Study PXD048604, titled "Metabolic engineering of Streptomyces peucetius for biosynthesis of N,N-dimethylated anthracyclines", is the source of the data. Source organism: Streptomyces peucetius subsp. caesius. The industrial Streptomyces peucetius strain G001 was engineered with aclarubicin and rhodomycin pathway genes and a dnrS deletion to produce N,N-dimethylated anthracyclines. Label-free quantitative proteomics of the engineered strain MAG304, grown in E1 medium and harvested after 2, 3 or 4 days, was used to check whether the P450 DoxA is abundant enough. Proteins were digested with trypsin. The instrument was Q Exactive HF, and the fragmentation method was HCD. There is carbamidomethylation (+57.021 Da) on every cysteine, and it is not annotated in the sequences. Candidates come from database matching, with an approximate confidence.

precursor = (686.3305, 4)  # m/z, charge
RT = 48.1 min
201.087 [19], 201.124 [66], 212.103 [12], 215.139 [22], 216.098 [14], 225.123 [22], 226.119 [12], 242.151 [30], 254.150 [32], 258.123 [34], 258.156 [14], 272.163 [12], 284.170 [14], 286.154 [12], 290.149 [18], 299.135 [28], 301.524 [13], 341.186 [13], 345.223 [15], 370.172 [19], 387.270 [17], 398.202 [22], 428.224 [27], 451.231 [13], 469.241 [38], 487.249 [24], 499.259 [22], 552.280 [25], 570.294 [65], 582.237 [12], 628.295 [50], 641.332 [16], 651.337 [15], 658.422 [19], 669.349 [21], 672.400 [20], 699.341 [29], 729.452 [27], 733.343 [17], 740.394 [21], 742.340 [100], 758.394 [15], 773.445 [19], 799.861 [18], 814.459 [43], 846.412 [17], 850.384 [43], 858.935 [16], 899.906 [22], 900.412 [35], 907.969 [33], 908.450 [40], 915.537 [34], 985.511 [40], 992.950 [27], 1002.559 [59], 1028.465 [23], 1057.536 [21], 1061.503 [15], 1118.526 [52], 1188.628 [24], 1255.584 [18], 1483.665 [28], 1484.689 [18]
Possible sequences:
* VTASGATVAWVTDPMHGNTFEAASGHK (0.99)
Modified residues: none
Chemical formula: C119H180N34O39S
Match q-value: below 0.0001
Protein match: Phospho-2-dehydro-3-deoxyheptonate aldolase (OGH68_09270, A0ABY6I3V9)
Observed mass: 2741.293 Da
Order not fixed by the main ion series: V1-T2, S4-A6, T7-V8, P14-M15, N18-T19, S24-G25, H26-K27
Marked peaks: [(284.170, "y2"), (428.224, "y4"), (499.259, "y5"), (570.294, "y6"), (699.341, "y7"), (846.412, "y8"), (1061.503, "y10"), (1118.526, "y11"), (1255.584, "y12"), (628.295, "y12(2+)"), (1483.665, "y14"), (742.340, "y14(2+)"), (799.861, "y15(2+)"), (850.384, "y16(2+)"), (899.906, "y17(2+)"), (992.950, "y18(2+)"), (1028.465, "y19(2+)"), (201.124, "b2"), (272.163, "b3"), (487.249, "b6"), (758.394, "b9"), (552.280, "y6-H2O"), (733.343, "y14-H2O(2+)"), (254.150, "b3-H2O"), (341.186, "b4-H2O"), (398.202, "b5-H2O"), (469.241, "b6-H2O"), (669.349, "b8-H2O"), (740.394, "b9-H2O"), (201.087, "internal-EA"), (216.098, "internal-NT"), (258.123, "internal-AW"), (286.154, "internal-WV"), (900.412, "y17(2+) M+1")]